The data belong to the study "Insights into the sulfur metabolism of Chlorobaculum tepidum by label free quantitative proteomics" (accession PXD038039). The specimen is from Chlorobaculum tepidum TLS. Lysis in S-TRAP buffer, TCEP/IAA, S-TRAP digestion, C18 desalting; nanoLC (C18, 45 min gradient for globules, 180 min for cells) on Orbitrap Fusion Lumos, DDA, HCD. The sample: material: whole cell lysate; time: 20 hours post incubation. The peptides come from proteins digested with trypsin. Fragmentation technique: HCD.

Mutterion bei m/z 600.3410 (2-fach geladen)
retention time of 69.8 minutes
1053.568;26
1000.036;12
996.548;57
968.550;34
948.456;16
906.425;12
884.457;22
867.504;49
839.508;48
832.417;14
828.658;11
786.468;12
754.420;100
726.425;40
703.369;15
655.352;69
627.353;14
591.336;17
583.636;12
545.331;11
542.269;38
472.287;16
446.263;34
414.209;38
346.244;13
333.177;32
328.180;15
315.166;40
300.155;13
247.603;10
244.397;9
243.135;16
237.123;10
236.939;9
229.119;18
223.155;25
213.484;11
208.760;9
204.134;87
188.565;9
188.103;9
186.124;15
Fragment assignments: 204.134 -> y2, 333.177 -> y3, 446.263 -> y4, 545.331 -> y5, 786.468 -> y7, 414.209 -> b4, 542.269 -> b5, 655.352 -> b6, 328.180 -> b6++, 754.420 -> b7, 867.504 -> b8, 996.548 -> b9, 1053.568 -> b10, 186.124 -> y2-H2O, 315.166 -> y3-H2O, 627.353 -> a6, 726.425 -> a7, 839.508 -> a8, 968.550 -> a9, 591.336 -> p-H2O++, 243.135 -> internal-LE, 300.155 -> internal-LEG
Ranking:
  RAADQLVLEGK (confident, 99%)
Molecular formula: C51H90N16O17 | Theoretical neutral mass: 1198.6670 Da | Bonds covered: 7 of 10 | Protein: Pseudouridine synthase (rsuA, Q8KF53) | Residues: 25-35 | Order not shown by the fragments: R1-D4